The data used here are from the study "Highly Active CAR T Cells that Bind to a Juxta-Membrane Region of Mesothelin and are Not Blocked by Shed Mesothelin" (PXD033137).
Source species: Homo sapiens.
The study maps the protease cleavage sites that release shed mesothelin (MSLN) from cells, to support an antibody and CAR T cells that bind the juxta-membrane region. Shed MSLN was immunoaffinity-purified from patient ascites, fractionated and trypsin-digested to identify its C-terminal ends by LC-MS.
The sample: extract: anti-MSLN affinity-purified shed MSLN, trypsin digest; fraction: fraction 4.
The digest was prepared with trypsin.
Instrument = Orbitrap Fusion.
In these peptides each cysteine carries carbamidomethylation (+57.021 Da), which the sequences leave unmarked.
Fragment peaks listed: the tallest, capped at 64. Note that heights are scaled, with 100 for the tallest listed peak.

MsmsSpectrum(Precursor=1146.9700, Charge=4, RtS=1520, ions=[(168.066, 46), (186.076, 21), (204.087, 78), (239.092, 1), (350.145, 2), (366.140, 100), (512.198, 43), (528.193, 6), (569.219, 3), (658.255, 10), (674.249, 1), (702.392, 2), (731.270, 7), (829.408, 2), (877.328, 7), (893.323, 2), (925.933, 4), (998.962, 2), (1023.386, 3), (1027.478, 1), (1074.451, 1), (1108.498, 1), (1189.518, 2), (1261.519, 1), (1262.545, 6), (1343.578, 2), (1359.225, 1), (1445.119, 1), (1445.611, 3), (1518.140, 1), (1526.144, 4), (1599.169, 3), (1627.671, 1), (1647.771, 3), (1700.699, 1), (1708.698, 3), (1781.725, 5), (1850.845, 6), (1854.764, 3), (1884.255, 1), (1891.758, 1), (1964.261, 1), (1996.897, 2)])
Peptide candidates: no confident match
Precursor neutral mass: 4583.851 Da